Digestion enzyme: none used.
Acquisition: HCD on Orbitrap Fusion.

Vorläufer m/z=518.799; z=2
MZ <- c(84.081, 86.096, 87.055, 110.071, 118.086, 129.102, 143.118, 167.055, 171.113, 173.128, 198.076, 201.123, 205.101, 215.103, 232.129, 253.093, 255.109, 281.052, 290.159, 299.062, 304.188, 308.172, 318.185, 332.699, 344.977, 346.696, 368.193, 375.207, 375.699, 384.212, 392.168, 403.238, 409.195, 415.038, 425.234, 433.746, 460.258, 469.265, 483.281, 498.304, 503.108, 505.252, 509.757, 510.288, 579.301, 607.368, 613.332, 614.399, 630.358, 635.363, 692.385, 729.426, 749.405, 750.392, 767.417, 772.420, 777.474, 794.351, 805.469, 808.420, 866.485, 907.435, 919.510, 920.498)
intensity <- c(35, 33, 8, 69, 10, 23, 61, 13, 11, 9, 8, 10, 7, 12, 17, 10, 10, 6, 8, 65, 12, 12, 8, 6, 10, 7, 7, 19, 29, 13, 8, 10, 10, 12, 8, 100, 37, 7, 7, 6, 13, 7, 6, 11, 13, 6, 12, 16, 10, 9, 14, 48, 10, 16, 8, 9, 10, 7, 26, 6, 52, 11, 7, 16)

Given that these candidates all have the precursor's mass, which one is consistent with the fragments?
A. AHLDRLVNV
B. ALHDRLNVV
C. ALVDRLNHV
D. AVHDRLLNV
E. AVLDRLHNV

Option D.

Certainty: 99%
Ions assigned: 86.096 is Imm-L/I | 87.055 is Imm-N | 110.071 is Imm-H | 118.086 is y1 | 143.118 is a2 | 171.113 is b2 | 215.103 is y2-NH3 | 232.129 is y2 | 253.093 is HD internal | 290.159 is b3-H2O | 308.172 is b3 | 346.696 is b6++ | 403.238 is b7++ | 409.195 is HDR internal | 425.234 is y7-NH3++ | 433.746 is y7++ | 460.258 is b8++ | 483.281 is y8++ | 498.304 is DRLL internal | 510.288 is p-NH3++ | 579.301 is b5 | 614.399 is y5 | 692.385 is b6 | 729.426 is y6 | 777.474 is a7 | 805.469 is b7 | 866.485 is y7 | 919.510 is b8